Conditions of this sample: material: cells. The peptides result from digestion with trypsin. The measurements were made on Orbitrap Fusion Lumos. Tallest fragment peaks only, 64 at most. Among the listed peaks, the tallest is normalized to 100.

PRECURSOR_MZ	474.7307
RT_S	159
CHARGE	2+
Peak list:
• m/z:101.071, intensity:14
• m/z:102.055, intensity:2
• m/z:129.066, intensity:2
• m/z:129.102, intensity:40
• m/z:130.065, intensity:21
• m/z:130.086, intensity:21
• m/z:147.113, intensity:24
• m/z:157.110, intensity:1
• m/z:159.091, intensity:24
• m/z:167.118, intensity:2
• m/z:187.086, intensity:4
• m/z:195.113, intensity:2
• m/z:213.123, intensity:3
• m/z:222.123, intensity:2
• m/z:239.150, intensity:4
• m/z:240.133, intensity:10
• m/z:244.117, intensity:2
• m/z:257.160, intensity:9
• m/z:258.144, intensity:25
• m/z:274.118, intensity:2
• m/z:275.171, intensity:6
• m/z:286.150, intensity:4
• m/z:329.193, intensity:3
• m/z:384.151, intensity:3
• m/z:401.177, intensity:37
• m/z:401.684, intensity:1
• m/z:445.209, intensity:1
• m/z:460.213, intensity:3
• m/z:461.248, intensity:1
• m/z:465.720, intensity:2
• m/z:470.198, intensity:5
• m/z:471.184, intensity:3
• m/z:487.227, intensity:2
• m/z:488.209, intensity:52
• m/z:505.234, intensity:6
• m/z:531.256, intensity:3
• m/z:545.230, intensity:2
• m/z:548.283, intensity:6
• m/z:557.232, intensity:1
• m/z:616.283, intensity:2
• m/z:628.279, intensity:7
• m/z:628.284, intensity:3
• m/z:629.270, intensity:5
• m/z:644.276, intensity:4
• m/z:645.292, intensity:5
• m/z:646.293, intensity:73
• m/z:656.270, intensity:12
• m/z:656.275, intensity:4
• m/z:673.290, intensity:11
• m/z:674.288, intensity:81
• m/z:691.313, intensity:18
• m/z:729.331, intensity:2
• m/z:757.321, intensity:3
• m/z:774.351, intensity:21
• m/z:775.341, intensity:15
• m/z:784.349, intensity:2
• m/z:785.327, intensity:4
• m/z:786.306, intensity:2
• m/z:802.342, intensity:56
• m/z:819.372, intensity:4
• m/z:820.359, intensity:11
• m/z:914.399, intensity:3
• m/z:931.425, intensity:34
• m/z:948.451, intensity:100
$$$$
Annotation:
| m/z | ion |
|---|---|
| 101.071 | Q immonium |
| 102.055 | E immonium |
| 129.102 | y1-H2O |
| 130.086 | y1-NH3 |
| 147.113 | y1 |
| 159.091 | W immonium |
| 257.160 | y2-H2O |
| 258.144 | y2-NH3 |
| 274.118 | internal SW |
| 275.171 | y2 |
| 286.150 | b2 |
| 384.151 | b3-NH3 |
| 401.177 | b3 |
| 460.213 | a4 |
| 461.248 | y3 |
| 465.720 | p-H2O++ |
| 470.198 | b4-H2O |
| 471.184 | b4-NH3 |
| 488.209 | b4 |
| 531.256 | y4-NH3 |
| 548.283 | y4 |
| 645.292 | y5-H2O |
| 646.293 | a5 |
| 656.275 | b5-H2O |
| 674.288 | b5 |
| 774.351 | a6 |
| 785.327 | b6-NH3 |
| 802.342 | b6 |
| 948.451 | p |
Best candidate: REDSWQK [near certain]
Modified residues: none; Elemental formula: C40H61N13O14; Calculated monoisotopic mass: 947.4461 Da; Precursor mass error: +0.8 ppm; Intensity explained: 75%; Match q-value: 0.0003; Observed mass: 947.447 Da; Stretches of unproven order: R1-E2